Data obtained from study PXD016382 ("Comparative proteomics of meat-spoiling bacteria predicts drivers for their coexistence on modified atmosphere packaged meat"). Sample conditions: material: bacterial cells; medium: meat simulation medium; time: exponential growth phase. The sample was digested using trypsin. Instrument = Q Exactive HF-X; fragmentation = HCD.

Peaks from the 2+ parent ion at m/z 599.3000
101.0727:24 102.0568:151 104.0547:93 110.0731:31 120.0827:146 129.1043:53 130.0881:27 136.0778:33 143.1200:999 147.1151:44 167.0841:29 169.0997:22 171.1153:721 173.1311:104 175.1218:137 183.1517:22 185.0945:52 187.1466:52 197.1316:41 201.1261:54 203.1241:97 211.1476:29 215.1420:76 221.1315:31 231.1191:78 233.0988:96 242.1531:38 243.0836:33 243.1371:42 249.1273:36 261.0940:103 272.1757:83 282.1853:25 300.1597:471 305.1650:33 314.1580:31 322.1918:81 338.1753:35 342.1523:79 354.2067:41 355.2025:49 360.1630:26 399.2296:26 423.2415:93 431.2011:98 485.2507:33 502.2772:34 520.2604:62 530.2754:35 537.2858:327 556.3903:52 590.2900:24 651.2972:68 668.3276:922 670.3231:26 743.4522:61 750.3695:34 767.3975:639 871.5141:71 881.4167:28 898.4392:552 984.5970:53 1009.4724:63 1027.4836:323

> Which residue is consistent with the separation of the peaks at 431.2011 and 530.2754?
That is a gap of 99.0743, so it matches valine (V) (residue mass 99.0684).

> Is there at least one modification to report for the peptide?
No modification to report.

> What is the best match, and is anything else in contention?
* GLEMVMNTFR [secure]

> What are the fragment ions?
{"E immonium": 102.0568, "M immonium": 104.0547, "F immonium": 120.0827, "a2": 143.1200, "b2": 171.1153, "y1": 175.1218, "internal-MV-CO": 203.1241, "internal-LE-CO": 215.1420, "internal-TF-CO": 221.1315, "internal-MV": 231.1191, "internal-EM-CO": 233.0988, "internal-EM-H2O": 243.0836, "internal-LE": 243.1371, "internal-TF": 249.1273, "internal-EM": 261.0940, "b3": 300.1597, "y2-NH3": 305.1650, "y2": 322.1918, "internal-EMV-H2O": 342.1523, "internal-EMV": 360.1630, "y3": 423.2415, "b4": 431.2011, "a5": 502.2772, "y4-NH3": 520.2604, "b5": 530.2754, "y4": 537.2858, "precursor-H2O++": 590.2900, "y5-NH3": 651.2972, "y5": 668.3276, "y6-NH3": 750.3695, "y6": 767.3975, "y7-NH3": 881.4167, "y7": 898.4392, "y8-H2O": 1009.4724, "y8": 1027.4836}

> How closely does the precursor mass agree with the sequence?
Compared with the calculated m/z (599.2914), the error amounts to +14.4 ppm.

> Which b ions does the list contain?
b2, b3, b4 and b5.

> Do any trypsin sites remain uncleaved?
The peptide contains none.

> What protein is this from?
Protein GrpE (grpE, A0A5F0MBG9, Carnobacterium divergens), residues 120 to 129.